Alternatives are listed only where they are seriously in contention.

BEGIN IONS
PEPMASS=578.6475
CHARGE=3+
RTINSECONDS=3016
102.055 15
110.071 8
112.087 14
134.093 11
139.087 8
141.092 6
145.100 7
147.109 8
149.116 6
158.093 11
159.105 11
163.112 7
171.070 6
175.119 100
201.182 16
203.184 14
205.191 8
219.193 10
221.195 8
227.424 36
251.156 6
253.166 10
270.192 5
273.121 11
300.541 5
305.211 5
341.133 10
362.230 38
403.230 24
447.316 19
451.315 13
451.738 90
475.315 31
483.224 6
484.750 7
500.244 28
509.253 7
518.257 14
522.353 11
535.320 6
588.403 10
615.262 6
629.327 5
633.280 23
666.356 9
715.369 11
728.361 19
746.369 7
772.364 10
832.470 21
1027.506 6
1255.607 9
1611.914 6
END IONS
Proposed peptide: [iTRAQ8plex]-GLLEDLRN[Deamidated]DLDR, probability 0.99
Modified residues: an iTRAQ 8-plex tag on the N-terminus and deamidation on N8; Elemental formula: C66[13C]7H124N21[15N]O26; Calculated monoisotopic mass: 1732.9262 Da; Precursor mass error: -3.2 ppm; Matched intensity: 58%; Bond coverage: 9 of 11; From protein: Cytoskeleton associated protein 4 (A0A8C2NK93); Residues: 539-550; Species: Capra hircus; Observed mass: 1732.921 Da; Order not fixed by the main ion series: L6-R7, L10-D11
Fragment assignments:
| m/z | ion |
|---|---|
| 175.12 | y1 |
| 403.23 | y3 |
| 518.26 | y4 |
| 633.28 | y5 |
| 451.74 | y7++ |
| 509.25 | y8++ |
| 362.23 | b1 |
| 475.32 | b2 |
| 588.40 | b3 |
| 832.47 | b5 |
| 666.36 | b9++ |
| 158.09 | y1-NH3 |
| 273.12 | y2-NH3 |
| 500.24 | y4-H2O |
| 772.36 | y6-NH3 |
| 270.19 | int LR |
| 102.06 | imm E |
| 112.09 | imm R-NH3 |
| 305.21 | cleaved tag |

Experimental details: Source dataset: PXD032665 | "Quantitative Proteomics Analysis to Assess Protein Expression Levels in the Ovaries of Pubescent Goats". The sample originates from Capra hircus. Enzyme: trypsin. Recorded on Q Exactive HF.